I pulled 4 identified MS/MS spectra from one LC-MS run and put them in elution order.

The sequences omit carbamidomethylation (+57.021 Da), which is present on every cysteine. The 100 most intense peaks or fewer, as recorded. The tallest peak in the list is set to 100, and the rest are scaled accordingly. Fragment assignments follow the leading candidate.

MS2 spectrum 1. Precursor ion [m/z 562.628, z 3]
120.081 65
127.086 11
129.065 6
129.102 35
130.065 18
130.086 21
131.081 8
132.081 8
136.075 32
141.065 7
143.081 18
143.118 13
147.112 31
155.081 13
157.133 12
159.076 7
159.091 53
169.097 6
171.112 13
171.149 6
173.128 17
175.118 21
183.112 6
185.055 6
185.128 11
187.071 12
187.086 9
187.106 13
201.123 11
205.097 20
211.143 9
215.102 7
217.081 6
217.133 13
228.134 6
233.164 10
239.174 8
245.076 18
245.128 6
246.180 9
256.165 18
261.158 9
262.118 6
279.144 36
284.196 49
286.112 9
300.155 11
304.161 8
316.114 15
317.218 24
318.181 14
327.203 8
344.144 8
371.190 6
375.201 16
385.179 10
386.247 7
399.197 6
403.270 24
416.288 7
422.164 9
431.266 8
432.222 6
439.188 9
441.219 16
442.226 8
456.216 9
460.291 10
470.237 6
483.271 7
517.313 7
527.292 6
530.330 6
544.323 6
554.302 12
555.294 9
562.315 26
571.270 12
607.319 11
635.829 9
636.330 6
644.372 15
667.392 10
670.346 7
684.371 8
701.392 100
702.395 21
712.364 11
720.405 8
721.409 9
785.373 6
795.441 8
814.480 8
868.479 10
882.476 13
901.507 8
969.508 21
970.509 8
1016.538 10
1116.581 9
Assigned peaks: y7+ 701.392 | y1-H2O+ 129.102 | y1+ 147.112 | y3+ 317.218 | y7+ iso1 702.395 | y1-NH3+ 130.086 | b2+ 143.081 | b3+ 256.165 | y6+ 644.372 | internal ADE 316.114 | b6+ 571.270 | internal LAD 300.155 | y10+ 1016.538 | y2+ 246.180 | internal GNN 286.112 | b4+ 327.203 | y8+ 814.480 | internal DEV 344.144 | y9+ 901.507 | y7-NH3+ 684.371 | b7+ 670.346 | y4+ 416.288 | internal IGNN 399.197 | y5+ 530.330 | internal ALAD 371.190 | b8+ 785.373
Candidate sequences:
* AALADEVDSIGNNVAVK (confidence 0.99)
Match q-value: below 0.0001

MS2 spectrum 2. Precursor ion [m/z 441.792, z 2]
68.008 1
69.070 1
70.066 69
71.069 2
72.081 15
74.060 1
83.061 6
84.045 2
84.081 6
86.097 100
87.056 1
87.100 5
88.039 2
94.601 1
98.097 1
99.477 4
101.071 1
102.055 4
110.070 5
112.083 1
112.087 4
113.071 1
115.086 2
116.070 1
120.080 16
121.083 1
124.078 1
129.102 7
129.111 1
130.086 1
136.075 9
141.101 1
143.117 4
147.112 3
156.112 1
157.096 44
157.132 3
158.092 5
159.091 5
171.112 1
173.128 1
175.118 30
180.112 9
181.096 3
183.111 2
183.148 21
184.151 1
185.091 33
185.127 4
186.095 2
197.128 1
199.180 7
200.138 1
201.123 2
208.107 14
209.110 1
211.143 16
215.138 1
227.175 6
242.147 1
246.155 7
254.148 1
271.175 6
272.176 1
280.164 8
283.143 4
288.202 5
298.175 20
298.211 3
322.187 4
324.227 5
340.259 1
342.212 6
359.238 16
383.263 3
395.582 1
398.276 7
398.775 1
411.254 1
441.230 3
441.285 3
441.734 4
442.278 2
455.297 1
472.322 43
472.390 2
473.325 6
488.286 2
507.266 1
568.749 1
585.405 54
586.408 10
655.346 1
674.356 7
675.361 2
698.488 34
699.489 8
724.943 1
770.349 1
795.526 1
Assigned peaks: immonium L/I 86.097 | immonium P 70.066 | y5+ 585.405 | a2+ 157.096 | y4+ 472.322 | y6+ 698.488 | b2+ 185.091 | y1+ 175.118 | internal PL-CO 183.148 | b3+ 298.175 | internal PL 211.143 | y3+ 359.238 | y5+ iso1 586.408 | b3-H2O+ 280.164 | y6+ iso1 699.489 | y7++ 398.276 | internal LL-CO 199.180 | y2-NH3+ 271.175 | y3-NH3+ 342.212 | y4+ iso1 473.325 | internal LL 227.175 | y1-NH3+ 158.092 | immonium L/I iso1 87.100 | y2+ 288.202 | internal PLL 324.227 | internal LA 185.127 | immonium R-NH3 112.087 | internal LLA 298.211 | internal LA-CO 157.132 | a4+ 383.263 | immonium P iso1 71.069 | b2+ iso1 186.095 | b4+ 411.254 | y4-NH3+ 455.297 | internal PL-CO iso1 184.151 | y2-NH3+ iso1 272.176 | y7++ iso1 398.775 | internal LLL 340.259
Candidate sequences:
* SPLLLALR (confidence 0.99)
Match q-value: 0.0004

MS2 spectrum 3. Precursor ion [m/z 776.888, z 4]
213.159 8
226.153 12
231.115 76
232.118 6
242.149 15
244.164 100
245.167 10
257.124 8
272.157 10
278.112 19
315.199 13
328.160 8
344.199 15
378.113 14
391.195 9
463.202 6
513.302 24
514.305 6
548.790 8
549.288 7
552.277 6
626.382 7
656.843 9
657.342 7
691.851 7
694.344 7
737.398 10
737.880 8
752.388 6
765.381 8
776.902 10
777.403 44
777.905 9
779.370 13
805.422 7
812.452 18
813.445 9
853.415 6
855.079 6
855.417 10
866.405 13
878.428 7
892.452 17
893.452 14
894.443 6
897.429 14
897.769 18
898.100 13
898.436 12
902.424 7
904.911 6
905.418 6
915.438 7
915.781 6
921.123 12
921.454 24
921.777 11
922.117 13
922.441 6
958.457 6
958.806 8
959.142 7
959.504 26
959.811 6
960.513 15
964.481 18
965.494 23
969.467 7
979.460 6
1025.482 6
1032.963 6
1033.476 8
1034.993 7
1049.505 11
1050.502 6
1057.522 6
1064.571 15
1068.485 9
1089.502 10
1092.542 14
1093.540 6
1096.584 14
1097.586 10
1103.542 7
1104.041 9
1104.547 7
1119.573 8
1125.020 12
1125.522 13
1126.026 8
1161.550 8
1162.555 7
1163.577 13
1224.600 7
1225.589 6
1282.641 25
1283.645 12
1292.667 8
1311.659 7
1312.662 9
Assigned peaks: y2+ 244.164 | b2+ 231.115 | y9+ 959.504 | y5+ 513.302 | y27+++ iso1 921.454 | y8+ 812.452 | internal IAG 242.149 | b3+ 344.199 | y9+ iso1 960.513 | y10+ 1096.584 | b18++ 897.429 | y3+ 315.199 | y27+++ 921.123 | y2-H2O+ 226.153 | y2+ iso1 245.167 | internal LAS 272.157 | y10+ iso1 1097.586 | y20++ iso1 1104.041 | y12+ iso1 1312.662 | y28+++ 958.806 | internal AGAG 257.124 | y10++ 548.790 | y6+ 626.382 | y10++ iso1 549.288 | y13++ 691.851 | y20++ 1103.542 | y20++ iso2 1104.547 | y25+++ 878.428 | y28+++ iso1 959.142 | y19++ 1034.993 | y12+ 1311.659 | b17-NH3++ 853.415 | y5+ iso1 514.305 | b2+ iso1 232.118
Candidate sequences:
* MVIAGAGAIDHDQLCGLASQHFGELPTAPK (confidence 0.99)
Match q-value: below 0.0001

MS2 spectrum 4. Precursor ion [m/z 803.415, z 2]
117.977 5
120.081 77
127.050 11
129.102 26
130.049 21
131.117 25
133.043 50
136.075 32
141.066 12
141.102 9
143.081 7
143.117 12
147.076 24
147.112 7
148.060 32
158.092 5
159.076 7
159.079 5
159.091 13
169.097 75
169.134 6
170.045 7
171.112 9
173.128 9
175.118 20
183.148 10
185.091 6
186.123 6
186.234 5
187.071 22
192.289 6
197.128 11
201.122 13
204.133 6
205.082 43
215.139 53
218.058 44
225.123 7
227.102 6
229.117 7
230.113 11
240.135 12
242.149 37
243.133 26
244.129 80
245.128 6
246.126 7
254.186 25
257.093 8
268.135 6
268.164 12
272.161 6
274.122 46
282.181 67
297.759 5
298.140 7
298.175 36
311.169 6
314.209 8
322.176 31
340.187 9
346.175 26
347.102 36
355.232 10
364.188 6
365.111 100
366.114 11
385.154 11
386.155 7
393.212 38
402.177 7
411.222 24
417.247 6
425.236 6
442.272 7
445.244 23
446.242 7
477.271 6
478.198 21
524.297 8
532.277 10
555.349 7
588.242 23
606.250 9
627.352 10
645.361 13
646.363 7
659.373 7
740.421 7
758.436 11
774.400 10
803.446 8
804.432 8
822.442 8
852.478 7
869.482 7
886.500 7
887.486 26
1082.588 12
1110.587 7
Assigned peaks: y3+ 365.111 | internal LPA 282.181 | a2+ 215.139 | immonium C(cam) 133.043 | y2+ 205.082 | b4-H2O+ 393.212 | y3-H2O+ 347.102 | y1+ 148.060 | immonium Y 136.075 | b3-H2O+ 322.176 | b2+ 243.133 | b8+ 887.486 | internal IYS-H2O 346.175 | b4+ 411.222 | y5-H2O+ 588.242 | internal PAIY 445.244 | y2-H2O+ 187.071 | y4+ 478.198 | y1-H2O+ 130.049 | internal PAIYSL 645.361 | y3+ iso1 366.114 | internal PAIYS 532.277 | internal LLQ 355.232 | b7+ 774.400 | b3+ 340.187 | y5+ 606.250 | internal SLL 314.209 | b2-H2O+ 225.123 | b8-H2O+ 869.482 | internal QLC 402.177 | internal PAIYSL iso1 646.363 | internal IYSL 477.271 | internal IYS 364.188
Candidate sequences:
* ELPAIYSLLQLCGE (confidence 0.99)
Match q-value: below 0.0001

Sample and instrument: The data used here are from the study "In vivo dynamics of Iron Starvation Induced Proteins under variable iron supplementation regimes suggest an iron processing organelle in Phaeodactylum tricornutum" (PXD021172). The biological source of the sample is Phaeodactylum tricornutum. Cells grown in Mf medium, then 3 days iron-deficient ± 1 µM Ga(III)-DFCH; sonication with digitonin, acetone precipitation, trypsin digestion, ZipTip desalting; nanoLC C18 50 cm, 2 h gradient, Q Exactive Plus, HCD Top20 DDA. Sample conditions: material: cells. The peptides result from digestion with trypsin. Acquisition instrument: Q Exactive Plus.